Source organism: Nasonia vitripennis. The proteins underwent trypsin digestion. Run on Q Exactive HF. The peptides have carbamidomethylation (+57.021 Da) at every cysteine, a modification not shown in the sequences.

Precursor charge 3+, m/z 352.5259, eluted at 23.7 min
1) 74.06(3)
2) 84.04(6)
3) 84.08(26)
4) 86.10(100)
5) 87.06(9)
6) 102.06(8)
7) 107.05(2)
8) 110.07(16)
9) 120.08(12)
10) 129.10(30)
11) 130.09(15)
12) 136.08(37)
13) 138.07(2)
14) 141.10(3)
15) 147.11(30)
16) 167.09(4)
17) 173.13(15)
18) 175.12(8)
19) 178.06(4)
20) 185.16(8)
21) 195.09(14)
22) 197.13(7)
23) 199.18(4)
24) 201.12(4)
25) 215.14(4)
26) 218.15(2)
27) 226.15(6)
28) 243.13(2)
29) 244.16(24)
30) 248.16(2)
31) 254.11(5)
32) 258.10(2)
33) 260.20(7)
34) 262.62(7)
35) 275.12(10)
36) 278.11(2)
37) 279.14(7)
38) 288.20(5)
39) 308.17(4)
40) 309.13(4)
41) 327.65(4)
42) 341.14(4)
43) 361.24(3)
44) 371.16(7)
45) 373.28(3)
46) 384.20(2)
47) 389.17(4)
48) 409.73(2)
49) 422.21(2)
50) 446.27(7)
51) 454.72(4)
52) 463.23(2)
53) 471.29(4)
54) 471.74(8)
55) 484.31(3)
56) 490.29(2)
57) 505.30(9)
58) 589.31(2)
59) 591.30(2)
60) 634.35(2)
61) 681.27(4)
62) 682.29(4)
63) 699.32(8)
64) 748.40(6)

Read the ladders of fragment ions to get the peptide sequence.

The precursor ion at m/z 352.5259 carries charge 3+, so its neutral mass is 1054.556 Da.

The y ladder begins at 19.018 (water plus a proton) and is read from the C-terminus:
y1 147.11: +128.09 = K
y2 244.16: +97.05 = P
y4 471.29: +227.13 = a gap that may be A + R, or L/I + N, or Q + V (this step gives no order)
y5 634.35: +163.06 = Y
y6 748.40: +114.05 = N
Whole peptide (MH+) minus the last y ion: 307.16 = unidentified residues

Reading from the N-terminal end, the b series starts at a proton (1.007):
b 308.17: +307.16 = unidentified residues
b 422.21: +114.04 = N
b 699.32: +277.11 = a gap that may be N + Y (this step gives no order)
Remainder from the last b ion to MH+ minus water: 338.23 = unidentified residues

The complement of y 471.29 lies 114.04 from b 699.32: N
The complement of y 244.16 lies 113.09 from b 699.32: L/I

So far the sequence reads <307.16>NYNLPK, with masses in place of the unread parts. Read L as L or I.

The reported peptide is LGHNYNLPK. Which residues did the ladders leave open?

Gap 307.16 -> LGH (307.164)
The peptide's calculated mass is 1054.556 Da.

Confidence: 99%
Labelled peaks:
ion	m/z
L/I immonium	86.10
Y immonium	136.08
y1-H2O+	129.10
y1+	147.11
K-NH3 immonium	84.08
y2+	244.16
H immonium	110.07
y1-NH3+	130.09
int. GH	195.09
N immonium	87.06
y8++	471.74
b6+	699.32
y6+	748.40
y2-H2O+	226.15
int. GH-CO	167.09
b6-NH3+	682.29
b3+	308.17
int. GHN	309.13
y4+	471.29
y1++	74.06
int. NY	278.11
y8-NH3++	463.23
y5+	634.35
b4+	422.21